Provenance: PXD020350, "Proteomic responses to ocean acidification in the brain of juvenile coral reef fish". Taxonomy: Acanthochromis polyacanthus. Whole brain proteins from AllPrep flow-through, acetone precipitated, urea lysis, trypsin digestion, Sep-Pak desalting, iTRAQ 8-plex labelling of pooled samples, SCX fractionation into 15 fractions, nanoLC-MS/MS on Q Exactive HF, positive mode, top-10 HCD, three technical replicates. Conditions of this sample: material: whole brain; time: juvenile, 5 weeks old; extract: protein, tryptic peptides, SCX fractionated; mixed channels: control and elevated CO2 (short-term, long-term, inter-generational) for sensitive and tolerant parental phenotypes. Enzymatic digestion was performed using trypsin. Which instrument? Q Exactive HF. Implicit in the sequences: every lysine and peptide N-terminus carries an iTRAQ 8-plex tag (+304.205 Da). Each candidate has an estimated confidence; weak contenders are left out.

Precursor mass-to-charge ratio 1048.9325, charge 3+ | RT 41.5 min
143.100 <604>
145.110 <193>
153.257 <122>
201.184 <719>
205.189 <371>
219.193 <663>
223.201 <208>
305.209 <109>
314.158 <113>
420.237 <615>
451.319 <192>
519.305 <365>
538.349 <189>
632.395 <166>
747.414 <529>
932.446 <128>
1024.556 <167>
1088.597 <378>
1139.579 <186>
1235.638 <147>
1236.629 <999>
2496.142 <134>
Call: DVLDLLDKYLIPNASQAESK
Confidence in the match: 0.90
PTMs: only the fixed ones
Molecular formula: C120[13C]21H234N33[15N]3O43
Monoisotopic mass: 3143.7846 Da
Matched intensity: 39%
Backbone bonds with an ion: 9 of 19
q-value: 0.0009
Source protein: Tyrosine 3-monooxygenase/tryptophan 5-monooxygenase activation protein beta (A0A3Q1EX48)
Location: 96-115
Protein's organism: Acanthochromis polyacanthus
Residues the ladder does not order: L5-D7, K8-I11, P12-N13, A14-E18
Peak annotations:
  451.319 y1 +K
  538.349 y2 +S
  1024.556 y7
  1235.638 y9 +PN
  420.237 b1 +D
  519.305 b2 +V
  632.395 b3 +L
  747.414 b4 +D
  1088.597 b7 +LLD
  305.209 cleaved tag